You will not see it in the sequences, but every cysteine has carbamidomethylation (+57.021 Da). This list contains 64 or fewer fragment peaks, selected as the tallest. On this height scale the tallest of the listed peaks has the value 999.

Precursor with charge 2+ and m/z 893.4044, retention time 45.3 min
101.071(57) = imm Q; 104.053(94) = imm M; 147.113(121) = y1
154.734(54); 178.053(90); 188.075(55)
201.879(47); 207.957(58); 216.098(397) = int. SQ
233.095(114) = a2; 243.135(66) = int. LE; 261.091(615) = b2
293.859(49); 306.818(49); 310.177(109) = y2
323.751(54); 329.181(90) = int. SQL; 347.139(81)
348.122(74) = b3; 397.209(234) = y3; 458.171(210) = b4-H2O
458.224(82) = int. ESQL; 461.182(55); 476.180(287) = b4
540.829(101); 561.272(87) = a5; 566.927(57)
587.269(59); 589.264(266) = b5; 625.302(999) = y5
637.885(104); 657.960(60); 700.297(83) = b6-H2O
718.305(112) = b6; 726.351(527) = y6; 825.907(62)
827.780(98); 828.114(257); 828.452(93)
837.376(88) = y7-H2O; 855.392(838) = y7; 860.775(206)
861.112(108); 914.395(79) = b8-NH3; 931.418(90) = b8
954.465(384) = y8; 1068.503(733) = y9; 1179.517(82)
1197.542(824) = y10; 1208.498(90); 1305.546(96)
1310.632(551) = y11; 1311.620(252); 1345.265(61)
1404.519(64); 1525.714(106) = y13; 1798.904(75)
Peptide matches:
  MESQLENVETPMSYK - 0.99
Mods: none
Formula: C75H120N18O28S2
Theoretical neutral mass: 1784.7961 Da
Explained intensity: 77%
Protein: Zinc finger protein with KRAB and SCAN domains 3 (ZKSCAN3, Q9BRR0)
Protein's organism: Homo sapiens
Residues the ladder does not order: M1-E2, P11-M12

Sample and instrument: Sample organism: Homo sapiens. Sample conditions: strain: U2OS; material: cells; method: Q Exactive HF; fraction: F2. Digested with trypsin. Fragmentation: HCD.